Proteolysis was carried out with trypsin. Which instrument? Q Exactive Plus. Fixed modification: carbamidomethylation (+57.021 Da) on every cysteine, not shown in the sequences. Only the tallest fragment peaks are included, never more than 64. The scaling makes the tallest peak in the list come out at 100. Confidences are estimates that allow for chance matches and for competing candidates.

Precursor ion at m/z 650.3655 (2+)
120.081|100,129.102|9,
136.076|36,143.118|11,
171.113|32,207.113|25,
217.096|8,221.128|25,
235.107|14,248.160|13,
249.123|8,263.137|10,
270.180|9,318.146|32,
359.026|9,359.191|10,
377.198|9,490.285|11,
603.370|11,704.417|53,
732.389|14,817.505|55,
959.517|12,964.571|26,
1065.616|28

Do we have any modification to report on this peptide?
None.

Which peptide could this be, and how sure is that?
FSTFLTLLETK - 0.99

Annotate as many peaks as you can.
immonium F at 120.08 | y7 at 817.51 | y6 at 704.42 | b3-18 at 318.15 | y9 at 1065.62 | y8 at 964.57 | a2 at 207.11 | int. TF-28 at 221.13 | b2 at 235.11 | y2 at 248.16 | y5 at 603.37 | y4 at 490.29 | y3-18 at 359.19 | y1-18 at 129.10 | y3 at 377.20 | b2-18 at 217.10 | int. TF at 249.12

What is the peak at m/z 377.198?
The m/z 377.198 peak is y3, meaning the last 3 residues (ETK), charge 1+.